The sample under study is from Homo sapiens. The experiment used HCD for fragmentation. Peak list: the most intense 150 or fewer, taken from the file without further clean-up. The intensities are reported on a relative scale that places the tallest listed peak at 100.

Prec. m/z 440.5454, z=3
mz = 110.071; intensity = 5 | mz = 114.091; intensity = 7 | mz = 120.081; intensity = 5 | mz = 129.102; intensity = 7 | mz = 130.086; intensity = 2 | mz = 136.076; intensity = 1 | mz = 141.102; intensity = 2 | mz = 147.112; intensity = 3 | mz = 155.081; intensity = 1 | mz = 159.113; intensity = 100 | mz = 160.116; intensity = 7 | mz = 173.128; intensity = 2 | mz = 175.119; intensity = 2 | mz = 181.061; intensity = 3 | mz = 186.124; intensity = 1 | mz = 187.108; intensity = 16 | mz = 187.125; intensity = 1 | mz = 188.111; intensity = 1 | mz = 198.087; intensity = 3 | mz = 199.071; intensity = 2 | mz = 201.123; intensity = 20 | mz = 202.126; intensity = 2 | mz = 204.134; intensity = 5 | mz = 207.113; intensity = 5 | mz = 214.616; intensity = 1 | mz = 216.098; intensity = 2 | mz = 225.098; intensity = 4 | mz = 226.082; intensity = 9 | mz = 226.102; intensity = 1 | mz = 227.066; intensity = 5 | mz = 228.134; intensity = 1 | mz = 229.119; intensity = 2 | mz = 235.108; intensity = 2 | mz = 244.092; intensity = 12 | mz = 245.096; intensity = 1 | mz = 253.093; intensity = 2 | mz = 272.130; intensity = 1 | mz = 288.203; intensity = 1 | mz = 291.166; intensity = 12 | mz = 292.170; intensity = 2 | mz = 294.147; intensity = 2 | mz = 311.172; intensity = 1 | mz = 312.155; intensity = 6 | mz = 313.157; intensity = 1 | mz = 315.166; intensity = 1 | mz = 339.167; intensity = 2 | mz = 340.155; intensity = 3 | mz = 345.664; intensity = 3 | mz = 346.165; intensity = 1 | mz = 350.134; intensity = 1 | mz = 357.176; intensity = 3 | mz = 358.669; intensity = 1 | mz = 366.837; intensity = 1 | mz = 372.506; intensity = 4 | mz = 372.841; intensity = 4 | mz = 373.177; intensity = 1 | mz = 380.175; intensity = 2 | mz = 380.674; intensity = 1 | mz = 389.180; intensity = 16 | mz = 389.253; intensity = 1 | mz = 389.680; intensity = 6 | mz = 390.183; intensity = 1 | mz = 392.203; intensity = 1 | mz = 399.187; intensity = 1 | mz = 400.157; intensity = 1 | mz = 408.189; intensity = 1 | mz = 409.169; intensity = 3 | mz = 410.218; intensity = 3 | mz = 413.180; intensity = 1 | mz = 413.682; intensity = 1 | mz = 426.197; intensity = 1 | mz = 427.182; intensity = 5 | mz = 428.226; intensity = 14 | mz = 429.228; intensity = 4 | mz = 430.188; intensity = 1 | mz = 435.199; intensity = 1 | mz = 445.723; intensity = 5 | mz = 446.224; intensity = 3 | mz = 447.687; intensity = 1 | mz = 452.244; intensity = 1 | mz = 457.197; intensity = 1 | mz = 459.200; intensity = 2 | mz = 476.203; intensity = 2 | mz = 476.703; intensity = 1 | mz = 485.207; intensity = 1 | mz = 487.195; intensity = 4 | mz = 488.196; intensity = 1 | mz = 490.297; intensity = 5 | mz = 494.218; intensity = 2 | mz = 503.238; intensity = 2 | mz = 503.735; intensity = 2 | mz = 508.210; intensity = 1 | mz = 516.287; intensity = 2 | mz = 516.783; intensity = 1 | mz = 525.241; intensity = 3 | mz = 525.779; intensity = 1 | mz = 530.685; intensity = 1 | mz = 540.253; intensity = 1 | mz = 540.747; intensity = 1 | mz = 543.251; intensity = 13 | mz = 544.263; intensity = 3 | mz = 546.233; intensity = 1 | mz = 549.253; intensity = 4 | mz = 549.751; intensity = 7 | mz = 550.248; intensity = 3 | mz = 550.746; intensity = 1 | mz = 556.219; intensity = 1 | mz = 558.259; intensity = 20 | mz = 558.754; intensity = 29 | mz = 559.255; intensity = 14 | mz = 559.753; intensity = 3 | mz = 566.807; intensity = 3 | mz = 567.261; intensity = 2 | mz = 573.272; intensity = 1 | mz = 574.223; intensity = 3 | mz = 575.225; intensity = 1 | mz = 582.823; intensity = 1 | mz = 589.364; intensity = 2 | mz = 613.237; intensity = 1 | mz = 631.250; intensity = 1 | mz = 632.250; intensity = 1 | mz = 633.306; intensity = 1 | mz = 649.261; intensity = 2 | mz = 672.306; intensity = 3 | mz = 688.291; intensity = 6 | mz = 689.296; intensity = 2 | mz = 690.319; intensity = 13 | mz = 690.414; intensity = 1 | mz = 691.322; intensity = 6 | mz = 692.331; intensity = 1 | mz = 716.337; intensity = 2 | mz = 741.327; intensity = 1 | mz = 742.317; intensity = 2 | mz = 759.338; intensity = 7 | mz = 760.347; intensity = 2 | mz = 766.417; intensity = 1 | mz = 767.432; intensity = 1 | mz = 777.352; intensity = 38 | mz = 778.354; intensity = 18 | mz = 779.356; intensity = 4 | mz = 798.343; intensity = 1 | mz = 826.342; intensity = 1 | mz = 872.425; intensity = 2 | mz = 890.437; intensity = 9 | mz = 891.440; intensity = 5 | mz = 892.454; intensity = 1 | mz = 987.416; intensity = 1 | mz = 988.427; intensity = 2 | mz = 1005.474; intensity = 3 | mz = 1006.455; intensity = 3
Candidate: SVQDISFDHSGK - 99%
Mods: none
Calculated mass: 1318.6153 Da
Mass error: -0.7 ppm
Explained intensity: 78%
Backbone bonds with an ion: 10 of 11
Species: Homo sapiens
Residues the ladder does not order: S1-V2
Explained peaks:
m/z 110.071: imm(H)
m/z 120.081: imm(F)
m/z 129.102: y1-H2O
m/z 130.086: y1-NH3
m/z 147.112: y1
m/z 159.113: a2
m/z 160.116: a2 isotope
m/z 173.128: int IS-CO
m/z 186.124: y2-H2O
m/z 187.108: b2
m/z 188.111: b2 isotope
m/z 201.123: int IS
m/z 202.126: int IS isotope
m/z 204.134: y2
m/z 207.113: int SF-CO
m/z 214.616: y4++
m/z 216.098: int QD-CO
m/z 225.098: int HS
m/z 226.102: int HS isotope
m/z 228.134: int VQ
m/z 229.119: int DI
m/z 235.108: int SF
m/z 244.092: int QD
m/z 245.096: int QD isotope
m/z 253.093: int DH
m/z 272.130: y5++
m/z 291.166: y3
m/z 292.170: y3 isotope
m/z 315.166: b3
m/z 345.664: y6++
m/z 346.165: y6++ isotope
m/z 350.134: int SFD
m/z 357.176: int QDI
m/z 380.175: y7-H2O++
m/z 380.674: y7-H2O++ isotope
m/z 389.180: y7++
m/z 389.680: y7++ isotope
m/z 390.183: y7++ 2nd isotope
m/z 410.218: y4-H2O
m/z 428.226: y4
m/z 429.228: y4 isotope
m/z 430.188: b4
m/z 445.723: y8++
m/z 446.224: y8++ isotope
m/z 487.195: int SFDH
m/z 488.196: int SFDH isotope
m/z 503.238: y9++
m/z 503.735: y9++ isotope
m/z 525.241: y5-H2O
m/z 543.251: y5
m/z 549.751: b10-H2O++
m/z 550.248: b10-H2O++ isotope
m/z 550.746: b10-H2O++ 2nd isotope
m/z 558.259: y10-H2O++
m/z 558.754: b10++
m/z 559.255: b10++ isotope
m/z 559.753: b10++ 2nd isotope
m/z 567.261: y10++
m/z 672.306: y6-H2O
m/z 690.319: y6
m/z 691.322: y6 isotope
m/z 692.331: y6 2nd isotope
m/z 759.338: y7-H2O
m/z 760.347: y7-H2O isotope
m/z 777.352: y7
m/z 778.354: y7 isotope
m/z 779.356: y7 2nd isotope
m/z 872.425: y8-H2O
m/z 890.437: y8
m/z 891.440: y8 isotope
m/z 988.427: y9-NH3